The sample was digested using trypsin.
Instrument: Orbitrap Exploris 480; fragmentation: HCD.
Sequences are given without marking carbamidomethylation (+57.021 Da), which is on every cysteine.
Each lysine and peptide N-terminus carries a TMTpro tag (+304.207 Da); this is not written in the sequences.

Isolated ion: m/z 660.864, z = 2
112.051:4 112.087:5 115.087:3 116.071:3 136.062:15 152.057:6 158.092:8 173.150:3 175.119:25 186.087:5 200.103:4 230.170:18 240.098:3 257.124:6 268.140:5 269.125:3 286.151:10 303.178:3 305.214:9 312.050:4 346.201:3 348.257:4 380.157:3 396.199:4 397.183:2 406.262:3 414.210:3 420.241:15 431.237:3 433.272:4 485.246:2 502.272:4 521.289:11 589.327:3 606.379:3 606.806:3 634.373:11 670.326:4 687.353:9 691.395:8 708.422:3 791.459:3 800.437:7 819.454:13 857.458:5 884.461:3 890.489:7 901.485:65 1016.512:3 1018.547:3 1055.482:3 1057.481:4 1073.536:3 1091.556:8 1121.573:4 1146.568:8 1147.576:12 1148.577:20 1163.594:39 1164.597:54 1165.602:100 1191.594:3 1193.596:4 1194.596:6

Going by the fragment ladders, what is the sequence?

The precursor's neutral mass is 1319.713 Da, given m/z 660.864 and charge 2+.

Beginning at water plus a proton (19.018), read the y ions from the C-terminus:
y1 175.119: +156.101 = R
y2 303.178: +128.059 = Q
y3 431.237: +128.059 = Q
y4 502.272: +71.035 = A
y6 687.353: +185.081 = perhaps A + N, or G + Q (order unknown)
y7 800.437: +113.084 = L/I
y8 901.485: +101.048 = T
MH+ minus the last y ion: 419.24 = D with the terminal +304.21

For the b series, read from the N-terminus and start from a proton (1.007):
b1 420.241: +419.234 = D with the terminal +304.21
b2 521.289: +101.048 = T
b3 634.373: +113.084 = L/I
b4 691.395: +57.022 = G
b5 819.454: +128.059 = Q
b6 890.489: +71.035 = A
b7 1018.547: +128.058 = Q
Beyond the last b ion, up to the whole peptide (MH+, less water): 284.16 = perhaps Q + R (order unknown)

Assigned peptide DTLGQAQQR, theoretical mass 1319.712 Da. Note that the steps do not separate L from I.

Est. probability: 99%
Matched peaks: y8 = 901.485, y1 = 175.119, b1 = 420.241, b5 = 819.454, b3 = 634.373, b2 = 521.289, y2-NH3 = 286.151, tag ion = 305.214, y6 = 687.353, y1-NH3 = 158.092, b4 = 691.395, y7 = 800.437, b6 = 890.489, internal-GQA = 257.124, immonium R-NH3 = 112.087, y4 = 502.272, y6-NH3 = 670.326, y2 = 303.178, a5 = 791.459, a3 = 606.379, y3-NH3 = 414.210, y8-NH3 = 884.461, b7 = 1018.547, y3 = 431.237, y4-NH3 = 485.246